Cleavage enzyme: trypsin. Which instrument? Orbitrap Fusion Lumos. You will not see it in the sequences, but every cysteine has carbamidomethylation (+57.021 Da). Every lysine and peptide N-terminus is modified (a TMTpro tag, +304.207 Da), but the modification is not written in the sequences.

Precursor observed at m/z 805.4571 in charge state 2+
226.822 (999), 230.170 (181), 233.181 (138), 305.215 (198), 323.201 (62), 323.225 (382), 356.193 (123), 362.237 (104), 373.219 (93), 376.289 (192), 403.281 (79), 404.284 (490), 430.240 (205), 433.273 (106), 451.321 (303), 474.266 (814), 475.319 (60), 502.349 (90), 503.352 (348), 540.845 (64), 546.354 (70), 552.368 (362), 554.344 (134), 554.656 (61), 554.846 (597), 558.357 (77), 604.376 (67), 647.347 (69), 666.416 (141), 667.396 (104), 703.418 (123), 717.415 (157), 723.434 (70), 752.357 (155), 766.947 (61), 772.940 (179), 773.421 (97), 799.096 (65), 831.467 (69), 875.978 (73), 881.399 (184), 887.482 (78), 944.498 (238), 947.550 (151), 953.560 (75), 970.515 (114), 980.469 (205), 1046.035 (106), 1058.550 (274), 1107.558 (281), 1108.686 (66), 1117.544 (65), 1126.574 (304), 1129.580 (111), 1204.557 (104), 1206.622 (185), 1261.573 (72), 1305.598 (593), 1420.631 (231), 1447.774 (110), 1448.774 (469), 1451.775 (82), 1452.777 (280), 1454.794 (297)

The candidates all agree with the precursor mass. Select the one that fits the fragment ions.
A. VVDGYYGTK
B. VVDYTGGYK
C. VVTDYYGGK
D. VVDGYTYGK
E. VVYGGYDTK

Chosen: E (VVYGGYDTK).

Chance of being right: 99%
Matched peaks:
  305.215 cleaved tag
  376.289 a1
  404.284 b1
  451.321 y1
  503.352 b2
  552.368 y2
  666.416 b3
  667.396 y3
  723.434 b4
  887.482 y5
  944.498 y6
  1058.550 b7
  1107.558 y7